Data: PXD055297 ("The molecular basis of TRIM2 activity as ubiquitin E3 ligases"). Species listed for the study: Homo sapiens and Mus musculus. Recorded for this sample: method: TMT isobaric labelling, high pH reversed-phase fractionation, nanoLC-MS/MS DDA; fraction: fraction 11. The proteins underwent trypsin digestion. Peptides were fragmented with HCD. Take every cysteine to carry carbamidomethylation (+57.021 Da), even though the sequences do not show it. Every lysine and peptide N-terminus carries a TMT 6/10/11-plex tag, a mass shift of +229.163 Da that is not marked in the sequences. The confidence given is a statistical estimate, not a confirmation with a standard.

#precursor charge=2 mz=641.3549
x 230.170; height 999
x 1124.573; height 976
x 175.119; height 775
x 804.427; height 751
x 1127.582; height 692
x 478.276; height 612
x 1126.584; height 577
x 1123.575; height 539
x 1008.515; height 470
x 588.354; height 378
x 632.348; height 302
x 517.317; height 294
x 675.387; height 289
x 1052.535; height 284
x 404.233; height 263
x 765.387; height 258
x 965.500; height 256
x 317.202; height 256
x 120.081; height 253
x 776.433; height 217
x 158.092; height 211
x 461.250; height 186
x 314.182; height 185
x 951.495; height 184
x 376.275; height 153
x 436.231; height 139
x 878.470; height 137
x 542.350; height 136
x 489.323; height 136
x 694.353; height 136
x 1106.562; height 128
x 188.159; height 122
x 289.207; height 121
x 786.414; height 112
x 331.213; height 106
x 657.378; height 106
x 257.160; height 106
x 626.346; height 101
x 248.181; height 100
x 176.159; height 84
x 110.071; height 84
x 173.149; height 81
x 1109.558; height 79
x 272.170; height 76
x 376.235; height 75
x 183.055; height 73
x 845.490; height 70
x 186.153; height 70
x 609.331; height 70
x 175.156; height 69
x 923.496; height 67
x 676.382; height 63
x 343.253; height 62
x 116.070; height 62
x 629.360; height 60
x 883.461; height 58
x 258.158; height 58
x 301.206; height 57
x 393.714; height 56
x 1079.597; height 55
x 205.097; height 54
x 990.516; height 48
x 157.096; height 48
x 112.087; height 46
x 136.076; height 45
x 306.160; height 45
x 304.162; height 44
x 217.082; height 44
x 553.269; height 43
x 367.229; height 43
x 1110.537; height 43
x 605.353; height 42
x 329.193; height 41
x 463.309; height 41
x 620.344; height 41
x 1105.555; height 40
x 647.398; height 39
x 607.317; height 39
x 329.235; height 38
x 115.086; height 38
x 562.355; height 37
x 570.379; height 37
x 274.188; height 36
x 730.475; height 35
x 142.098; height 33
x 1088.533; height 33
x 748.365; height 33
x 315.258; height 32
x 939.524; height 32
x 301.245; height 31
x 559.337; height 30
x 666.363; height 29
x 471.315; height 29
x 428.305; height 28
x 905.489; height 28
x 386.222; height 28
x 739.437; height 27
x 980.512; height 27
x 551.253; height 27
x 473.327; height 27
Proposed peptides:
1) SSIASEFGVR (very strong, 99%)
Modified residues: only the fixed ones; Chemical formula: C53[13C]4H93N14[15N]O18; Calculated mass: 1280.6928 Da; Precursor mass error: +1.9 ppm; Intensity explained: 57%; Cleavages seen: 9 of 9; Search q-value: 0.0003; Precursor neutral mass: 1280.695 Da; Cleavage: one end was not made by the enzyme
Ion assignments: 175.119 -> y1, 274.188 -> y2, 478.276 -> y4, 607.317 -> y5, 304.162 -> y5^2, 694.353 -> y6, 765.387 -> y7, 878.470 -> y8, 965.500 -> y9, 317.202 -> b1, 404.233 -> b2, 517.317 -> b3, 588.354 -> b4, 675.387 -> b5, 804.427 -> b6, 951.495 -> b7, 1008.515 -> b8, 158.092 -> y1-17, 257.160 -> y2-17, 314.182 -> y3-17, 461.250 -> y4-17, 748.365 -> y7-17, 386.222 -> b2-18, 657.378 -> b5-18, 786.414 -> b6-18, 990.516 -> b8-18, 289.207 -> a1, 376.235 -> a2, 489.323 -> a3, 776.433 -> a6, 923.496 -> a7, 632.348 -> precursor-18^2, 157.096 -> internal GV, 205.097 -> internal FG, 217.082 -> internal SE, 112.087 -> Imm-R-17, 120.081 -> Imm-F, 230.170 -> whole tag